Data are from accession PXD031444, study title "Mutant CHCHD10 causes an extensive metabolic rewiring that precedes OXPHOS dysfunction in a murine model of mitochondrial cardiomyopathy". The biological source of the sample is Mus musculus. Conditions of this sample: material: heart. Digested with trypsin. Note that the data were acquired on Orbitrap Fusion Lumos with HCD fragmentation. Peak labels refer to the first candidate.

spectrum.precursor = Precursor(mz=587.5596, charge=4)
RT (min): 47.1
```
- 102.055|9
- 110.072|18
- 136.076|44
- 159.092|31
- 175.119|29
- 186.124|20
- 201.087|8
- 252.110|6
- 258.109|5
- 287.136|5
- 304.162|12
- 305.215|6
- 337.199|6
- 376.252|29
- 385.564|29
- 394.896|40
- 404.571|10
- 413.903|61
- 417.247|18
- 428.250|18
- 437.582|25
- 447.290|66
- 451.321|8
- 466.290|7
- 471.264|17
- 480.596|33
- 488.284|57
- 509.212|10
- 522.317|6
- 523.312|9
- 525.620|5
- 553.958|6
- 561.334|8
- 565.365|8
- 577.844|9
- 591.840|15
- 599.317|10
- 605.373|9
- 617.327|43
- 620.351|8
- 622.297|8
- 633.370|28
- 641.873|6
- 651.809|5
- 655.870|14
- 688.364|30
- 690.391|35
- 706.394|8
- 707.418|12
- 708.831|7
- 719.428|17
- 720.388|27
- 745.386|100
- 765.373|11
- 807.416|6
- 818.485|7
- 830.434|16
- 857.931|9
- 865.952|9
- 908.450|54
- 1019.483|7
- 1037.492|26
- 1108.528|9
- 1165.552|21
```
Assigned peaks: {"y1": 175.119, "y2": 304.162, "y3": 417.247, "y4": 488.284, "y5": 617.327, "y6": 688.364, "y7": 745.386, "y8": 908.450, "y9": 1037.492, "y10": 1108.528, "y11": 1165.552, "y12^2": 651.809, "y14^2": 708.831, "y15^2": 765.373, "b5": 818.485, "b6^2": 466.290, "b8^2": 523.312, "b9^2": 591.840, "b9^3": 394.896, "b10^2": 620.351, "b10^3": 413.903, "b11^2": 655.870, "b11^3": 437.582, "b12^2": 720.388, "b12^3": 480.596, "b14^2": 830.434, "b14^3": 553.958, "b15^2": 865.952, "y2-NH3": 287.136, "y5-H2O": 599.317, "y9-H2O": 1019.483, "int AE": 201.087, "int GGH": 252.110, "int GAE": 258.109, "E immonium": 102.055, "H immonium": 110.072, "Y immonium": 136.076, "W immonium": 159.092, "tag ion": 305.215}
Leading candidate: AAWGK(tmtpro)IGGHGAEYGAEALER - 99%
Modifications: a TMTpro tag on K5 | Elemental formula: C98[13C]7H160N28[15N]2O31 | Mass error: +2.2 ppm | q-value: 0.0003 | Observed mass: 2346.209 Da | Order not shown by the fragments: A1-K5